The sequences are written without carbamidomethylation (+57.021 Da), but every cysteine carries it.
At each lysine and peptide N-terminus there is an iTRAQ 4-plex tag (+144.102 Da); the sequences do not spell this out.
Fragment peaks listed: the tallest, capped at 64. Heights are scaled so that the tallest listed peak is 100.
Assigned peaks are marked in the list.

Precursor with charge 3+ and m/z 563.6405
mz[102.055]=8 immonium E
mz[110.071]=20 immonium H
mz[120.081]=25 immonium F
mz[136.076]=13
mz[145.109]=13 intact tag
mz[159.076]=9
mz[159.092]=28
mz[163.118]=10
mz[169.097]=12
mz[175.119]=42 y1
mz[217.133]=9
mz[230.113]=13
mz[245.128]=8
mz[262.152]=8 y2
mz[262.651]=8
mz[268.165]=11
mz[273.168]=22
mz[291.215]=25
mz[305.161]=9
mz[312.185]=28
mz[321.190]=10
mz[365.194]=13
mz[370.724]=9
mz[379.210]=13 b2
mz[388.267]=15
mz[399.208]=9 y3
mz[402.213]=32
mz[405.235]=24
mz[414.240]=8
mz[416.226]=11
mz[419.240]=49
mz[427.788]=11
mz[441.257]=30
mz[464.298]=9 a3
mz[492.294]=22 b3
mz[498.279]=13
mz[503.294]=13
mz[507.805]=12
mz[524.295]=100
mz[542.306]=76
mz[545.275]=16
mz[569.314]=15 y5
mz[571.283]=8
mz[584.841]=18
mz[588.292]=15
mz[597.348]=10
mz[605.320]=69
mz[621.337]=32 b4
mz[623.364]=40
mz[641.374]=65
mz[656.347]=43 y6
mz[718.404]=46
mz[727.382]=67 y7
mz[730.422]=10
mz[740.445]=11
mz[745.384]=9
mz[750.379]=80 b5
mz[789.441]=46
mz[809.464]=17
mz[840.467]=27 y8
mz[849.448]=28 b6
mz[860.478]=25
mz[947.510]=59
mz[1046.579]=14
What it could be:
1. SFLEEVLASGLHSR (0.99)
Molecular formula: C72[13C]3H121N20[15N]O23 | Theoretical neutral mass: 1687.9015 Da | Share of listed intensity explained: 29% | Bond coverage: 11 of 13 | Neutral mass: 1687.900 Da | Stretches of unproven order: S1-F2, G10-L11

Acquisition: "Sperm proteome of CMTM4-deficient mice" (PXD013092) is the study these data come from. Derived from Mus musculus. Experimental condition: material: sperm; itraq mix: Cmtm4 knockout and wild type. enzyme=trypsin. The instrument used was Q Exactive.